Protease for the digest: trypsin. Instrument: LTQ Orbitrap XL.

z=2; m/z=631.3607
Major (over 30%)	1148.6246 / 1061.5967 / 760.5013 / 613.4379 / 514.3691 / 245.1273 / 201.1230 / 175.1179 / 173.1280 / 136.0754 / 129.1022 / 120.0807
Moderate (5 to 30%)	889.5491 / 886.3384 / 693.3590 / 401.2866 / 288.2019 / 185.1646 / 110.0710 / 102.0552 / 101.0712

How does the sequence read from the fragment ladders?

The neutral mass is 1260.707 Da for the 2+ precursor at m/z 631.3607.

With water plus a proton (19.018) as the starting point, the y ladder from the C-terminus reads:
y1 175.1179: +156.1001 = R
y2 288.2019: +113.0840 = L/I
y3 401.2866: +113.0847 = L/I
y4 514.3691: +113.0825 = L/I
y5 613.4379: +99.0688 = V
y6 760.5013: +147.0634 = F
y7 889.5491: +129.0478 = E
y9 1061.5967: +172.0476 = possibly D + G (order not shown)
y10 1148.6246: +87.0279 = S
How far from the last y ion to MH+? 113.09 = L/I

Partial sequence: LS[172.0476]EFVLLLR. I and L are not distinguished.

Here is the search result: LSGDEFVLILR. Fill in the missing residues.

- GD: calculated 172.048, observed 172.0476
The peptide's calculated mass is 1260.708 Da.

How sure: near certain
Labelled peaks: 120.08 imm. F; 1061.60 y9; 173.13 a2; 201.12 b2; 1148.62 y10; 514.37 y4; 613.44 y5; 760.50 y6; 175.12 y1; 889.55 y7; 102.06 imm. E; 288.20 y2; 401.29 y3